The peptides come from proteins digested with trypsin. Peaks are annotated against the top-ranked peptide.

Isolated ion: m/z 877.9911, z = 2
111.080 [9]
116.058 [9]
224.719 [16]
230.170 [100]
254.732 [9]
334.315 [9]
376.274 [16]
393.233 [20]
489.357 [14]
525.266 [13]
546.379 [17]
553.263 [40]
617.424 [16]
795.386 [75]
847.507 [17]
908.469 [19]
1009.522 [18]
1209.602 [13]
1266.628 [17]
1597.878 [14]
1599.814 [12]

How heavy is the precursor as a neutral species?
1753.968 Da, calculated as (m/z − 1.00728) × 2.

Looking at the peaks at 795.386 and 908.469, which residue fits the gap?
The difference is 113.083, which corresponds to leucine or isoleucine (L/I), residue mass 113.084.

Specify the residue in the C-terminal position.
Lysine [K].

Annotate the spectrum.
230.170: tag ion; 376.274: y1; 393.233: b1; 489.357: y2; 525.266: a2; 546.379: y3; 553.263: b2; 617.424: y4; 795.386: b4; 847.507: y6; 908.469: b5; 1009.522: b6; 1209.602: b8; 1266.628: b9

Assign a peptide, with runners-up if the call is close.
[TMT6plex]-YC[Carbamidomethyl]LELTEAGLK[TMT6plex]
Match confidence: 0.99
Close rivals: -

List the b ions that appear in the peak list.
b1, b2, b4, b5, b6, b8 and b9.

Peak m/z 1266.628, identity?
The peak at m/z 1266.628 belongs to b9, i.e. the first 9 residues (YCLELTEAG), charge 1+.

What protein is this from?
GSK3B-interacting protein (GSKIP, Q9P0R6), residues 76 to 86.